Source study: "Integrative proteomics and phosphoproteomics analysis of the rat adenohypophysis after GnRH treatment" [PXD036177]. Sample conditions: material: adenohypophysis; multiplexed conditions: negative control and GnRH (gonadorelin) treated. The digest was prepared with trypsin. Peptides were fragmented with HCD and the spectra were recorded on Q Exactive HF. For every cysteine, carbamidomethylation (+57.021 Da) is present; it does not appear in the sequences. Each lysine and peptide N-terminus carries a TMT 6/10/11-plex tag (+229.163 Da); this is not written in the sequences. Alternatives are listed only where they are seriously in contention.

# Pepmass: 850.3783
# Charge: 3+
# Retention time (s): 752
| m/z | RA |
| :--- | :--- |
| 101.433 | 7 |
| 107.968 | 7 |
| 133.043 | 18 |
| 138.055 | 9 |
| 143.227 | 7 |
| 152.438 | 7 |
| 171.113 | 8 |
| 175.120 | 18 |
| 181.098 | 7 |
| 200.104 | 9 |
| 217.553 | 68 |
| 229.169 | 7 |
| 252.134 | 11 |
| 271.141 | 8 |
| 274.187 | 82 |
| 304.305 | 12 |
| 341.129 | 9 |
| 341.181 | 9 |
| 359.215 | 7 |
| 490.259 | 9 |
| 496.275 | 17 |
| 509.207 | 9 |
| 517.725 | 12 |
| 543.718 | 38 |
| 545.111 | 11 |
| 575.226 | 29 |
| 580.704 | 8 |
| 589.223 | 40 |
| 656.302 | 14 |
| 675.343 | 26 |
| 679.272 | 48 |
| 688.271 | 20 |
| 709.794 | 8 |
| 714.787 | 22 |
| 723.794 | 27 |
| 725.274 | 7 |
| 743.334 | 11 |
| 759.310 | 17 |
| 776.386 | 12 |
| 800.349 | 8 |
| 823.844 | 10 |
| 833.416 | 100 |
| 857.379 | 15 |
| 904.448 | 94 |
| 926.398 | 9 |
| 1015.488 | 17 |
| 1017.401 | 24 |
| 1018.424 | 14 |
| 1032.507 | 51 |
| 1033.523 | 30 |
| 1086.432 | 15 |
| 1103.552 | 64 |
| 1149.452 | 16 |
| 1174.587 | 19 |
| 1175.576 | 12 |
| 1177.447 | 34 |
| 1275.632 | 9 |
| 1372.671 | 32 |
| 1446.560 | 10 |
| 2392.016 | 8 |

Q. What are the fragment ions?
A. y1 at 175.120, y2 at 274.187, y4 at 490.259, y6 at 675.343, y7 at 776.386, y8 at 833.416, y9 at 904.448, y10 at 1032.507, y11 at 1103.552, y12 at 1174.587, y13 at 1275.632, y14 at 1372.671, b1 at 359.215, b2 at 496.275, b3 at 656.302, b4 at 743.334, b5 at 800.349, b6 at 857.379, b7 at 1017.401, b7²⁺ at 509.207, b8 at 1177.447, b8²⁺ at 589.223, b10²⁺ at 688.271, b11 at 1446.560, b11²⁺ at 723.794, b12²⁺ at 759.310, y10-NH3 at 1015.488, y20-H2O²⁺ at 1018.424, b10-H2O²⁺ at 679.272, b11-H2O²⁺ at 714.787, a8 at 1149.452, int(AQ) at 200.104, int(AAQ) at 271.141, int(PTAA) at 341.181, C(cam) immonium at 133.043

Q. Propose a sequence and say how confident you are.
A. EHCSGGCCPTAAQAGTGQTDVR
Match probability: 0.99
Could also be: none found

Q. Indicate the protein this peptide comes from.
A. Tenascin XB (Tnxb, A0A8I6AJ44), residues 108 to 129 (shared; other genes: 2).

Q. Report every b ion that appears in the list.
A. b1, b2, b3, b4, b5, b6, b7, b8, b10, b11 and b12.

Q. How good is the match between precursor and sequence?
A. Compared with the calculated m/z (850.3758), the error amounts to +2.9 ppm.

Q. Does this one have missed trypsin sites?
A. Count: 0.